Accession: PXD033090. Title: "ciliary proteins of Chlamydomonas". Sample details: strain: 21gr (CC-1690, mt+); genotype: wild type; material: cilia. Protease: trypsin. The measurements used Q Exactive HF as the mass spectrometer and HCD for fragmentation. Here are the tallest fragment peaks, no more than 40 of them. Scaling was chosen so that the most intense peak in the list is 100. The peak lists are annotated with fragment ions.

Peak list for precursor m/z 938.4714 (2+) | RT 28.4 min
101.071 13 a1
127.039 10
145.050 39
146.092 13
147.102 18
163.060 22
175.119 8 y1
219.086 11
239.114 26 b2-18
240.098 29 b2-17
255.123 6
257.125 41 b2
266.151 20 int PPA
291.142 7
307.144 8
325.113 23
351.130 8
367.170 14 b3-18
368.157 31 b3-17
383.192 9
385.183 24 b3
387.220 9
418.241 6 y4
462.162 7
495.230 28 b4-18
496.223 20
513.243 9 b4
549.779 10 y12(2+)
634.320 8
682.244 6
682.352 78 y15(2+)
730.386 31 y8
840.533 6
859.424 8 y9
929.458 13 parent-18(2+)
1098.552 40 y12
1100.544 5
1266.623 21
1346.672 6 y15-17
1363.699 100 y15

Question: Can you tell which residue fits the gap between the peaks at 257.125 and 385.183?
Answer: Subtraction gives 128.058, which matches the residue mass of glutamine (Q) (128.059).

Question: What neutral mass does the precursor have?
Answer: 1874.928 Da, calculated as (m/z − 1.00728) × 2.

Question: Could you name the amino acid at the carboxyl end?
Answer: Arginine, written R.

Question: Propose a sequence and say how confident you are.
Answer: QQQQPPAPAAEPSGAGSVR, probability 99%

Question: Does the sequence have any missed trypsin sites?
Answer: None were missed.